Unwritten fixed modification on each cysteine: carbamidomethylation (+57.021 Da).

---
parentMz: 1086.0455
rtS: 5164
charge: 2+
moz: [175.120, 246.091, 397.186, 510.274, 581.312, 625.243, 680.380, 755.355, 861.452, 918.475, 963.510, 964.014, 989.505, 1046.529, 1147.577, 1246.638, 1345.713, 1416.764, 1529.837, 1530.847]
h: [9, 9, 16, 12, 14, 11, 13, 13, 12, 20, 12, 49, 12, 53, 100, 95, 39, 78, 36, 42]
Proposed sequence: MNPNGQIAVVTGAGSGLGEATAR
Match probability: 0.99
Bonds covered: 11 of 22
Explained peaks: 175.120 (y1+); 246.091 (b2+); 397.186 (internal PNGQ); 581.312 (internal PNGQIA); 625.243 (b6-NH3+); 755.355 (b7+); 861.452 (y9+); 918.475 (y10+); 963.510 (y21++); 989.505 (y11+); 1046.529 (y12+); 1147.577 (y13+); 1246.638 (y14+); 1345.713 (y15+); 1416.764 (y16+); 1529.837 (y17+); 1530.847 (y17+ iso1)

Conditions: Proteins were digested with trypsin. Mass spectrometer: Q Exactive.